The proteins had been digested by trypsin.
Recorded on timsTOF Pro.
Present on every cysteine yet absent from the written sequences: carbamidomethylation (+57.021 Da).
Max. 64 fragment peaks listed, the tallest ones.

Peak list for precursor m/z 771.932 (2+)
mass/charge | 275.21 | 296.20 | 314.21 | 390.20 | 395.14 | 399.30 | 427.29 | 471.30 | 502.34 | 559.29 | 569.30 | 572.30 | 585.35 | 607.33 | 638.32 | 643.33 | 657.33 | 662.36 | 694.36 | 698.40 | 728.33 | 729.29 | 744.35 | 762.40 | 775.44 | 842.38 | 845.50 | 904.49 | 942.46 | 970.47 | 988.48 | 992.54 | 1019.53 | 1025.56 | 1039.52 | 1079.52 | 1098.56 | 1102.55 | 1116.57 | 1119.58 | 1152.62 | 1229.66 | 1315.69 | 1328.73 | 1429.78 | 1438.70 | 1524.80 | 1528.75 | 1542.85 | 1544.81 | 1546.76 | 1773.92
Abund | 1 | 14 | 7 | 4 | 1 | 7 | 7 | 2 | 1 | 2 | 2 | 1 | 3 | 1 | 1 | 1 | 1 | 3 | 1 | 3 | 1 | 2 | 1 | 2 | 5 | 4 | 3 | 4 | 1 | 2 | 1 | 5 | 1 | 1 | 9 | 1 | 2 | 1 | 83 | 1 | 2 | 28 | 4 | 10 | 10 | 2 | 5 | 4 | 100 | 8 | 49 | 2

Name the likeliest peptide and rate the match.
LTVLPDELCNLKK [99%]

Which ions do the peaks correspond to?
y2 at 275.21, b3-H2O at 296.20, b3 at 314.21, a4 at 399.30, b4 at 427.29, y4 at 502.34, y5 at 662.36, internal-PDELCN at 729.29, y6 at 775.44, y7 at 904.49, y8 at 1019.53, y9-H2O at 1098.56, y9 at 1116.57, y10 at 1229.66, y11 at 1328.73, y12 at 1429.78, p at 1542.85